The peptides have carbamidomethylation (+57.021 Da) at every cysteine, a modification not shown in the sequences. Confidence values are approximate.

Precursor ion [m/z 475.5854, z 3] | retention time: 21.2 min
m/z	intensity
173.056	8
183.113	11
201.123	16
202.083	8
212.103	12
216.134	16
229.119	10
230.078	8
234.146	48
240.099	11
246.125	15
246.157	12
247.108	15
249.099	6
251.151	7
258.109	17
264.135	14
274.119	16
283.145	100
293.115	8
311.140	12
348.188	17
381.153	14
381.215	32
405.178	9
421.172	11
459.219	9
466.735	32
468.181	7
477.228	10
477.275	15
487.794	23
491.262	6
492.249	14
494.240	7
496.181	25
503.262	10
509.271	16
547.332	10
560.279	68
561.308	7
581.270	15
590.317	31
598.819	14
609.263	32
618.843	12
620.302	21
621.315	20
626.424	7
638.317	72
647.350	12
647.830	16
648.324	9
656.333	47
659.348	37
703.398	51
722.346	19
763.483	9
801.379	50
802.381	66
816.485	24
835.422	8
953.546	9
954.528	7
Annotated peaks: 703.398 is y6, 234.146 is y2, 656.333 is y11^2, 609.263 is b5, 590.317 is y5, 496.181 is int. DNEH, 816.485 is y7, 722.346 is b6, 348.188 is y3, 201.123 is a2, 216.134 is y2-H2O, 477.275 is y8^2, 581.270 is a5, 381.153 is int. NEH, 598.819 is y10^2, 229.119 is b2, 477.228 is y4, 459.219 is y4-H2O, 953.546 is y8, 835.422 is b7, 494.240 is int. NEHI
Potential peptides:
#1 LDNEHIIIENSK	secure, 99%
Modified residues: none
Chemical formula: C61H101N17O22
Calculated monoisotopic mass: 1423.7307 Da
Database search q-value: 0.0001
Measured neutral mass: 1423.734 Da
Residues whose order the peaks leave open: N3-E4, S11-K12
Likely also present: FYEQFSK (2+), giving 311.140 is b2, 381.215 is y3, 509.271 is y4, 638.317 is y5, 801.379 is y6

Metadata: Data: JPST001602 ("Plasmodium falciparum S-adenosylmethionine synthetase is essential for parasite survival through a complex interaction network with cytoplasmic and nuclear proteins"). The sample: organism: Plasmodium falciparum; strain: NF54; extract: streptavidin pull-down of biotinylated proteins; method: nanoLC-MS/MS Orbitrap Exploris 480 DDA positive mode. Protein digestion was performed with trypsin. Tandem mass spectra were obtained by HCD.